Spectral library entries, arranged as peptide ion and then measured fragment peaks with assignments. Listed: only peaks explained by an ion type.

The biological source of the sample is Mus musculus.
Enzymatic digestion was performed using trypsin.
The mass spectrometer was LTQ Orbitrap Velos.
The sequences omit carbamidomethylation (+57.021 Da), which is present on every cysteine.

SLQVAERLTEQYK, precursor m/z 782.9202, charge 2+
101.071 29 <imm Q>;
102.055 3 <imm E>;
129.102 32 <y1-18>;
130.086 28 <y1-17>;
136.076 45 <imm Y>;
147.113 37 <y1>;
173.129 100 <a2>;
183.113 6 <b2-18>;
200.140 10 <internal QV-28>;
201.124 29 <b2>;
228.135 6 <internal QV>;
242.150 7 <internal LQ>;
258.109 3 <internal EQ>;
292.165 4 <y2-18>;
310.176 29 <y2>;
329.182 27 <b3>;
420.225 6 <y3-18>;
421.208 9 <y3-17>;
428.251 5 <b4>;
438.235 4 <y3>;
567.280 4 <y4>;
668.325 3 <y5>;
674.352 3 <y11-17^2>;
869.522 3 <a8>;
897.517 3 <b8>;
937.509 5 <y7>;
970.566 4 <a9>;
998.567 4 <b9>;
1066.552 6 <y8>;
1099.613 11 <a10>;
1120.570 6 <y9-17>;
1127.605 23 <b10>;
1137.591 24 <y9>;
1219.629 7 <y10-17>;
1227.668 11 <a11>;
1236.656 20 <y10>;
1255.667 15 <b11>;
1347.696 6 <y11-17>;
1364.717 10 <y11>
Confidence: 0.99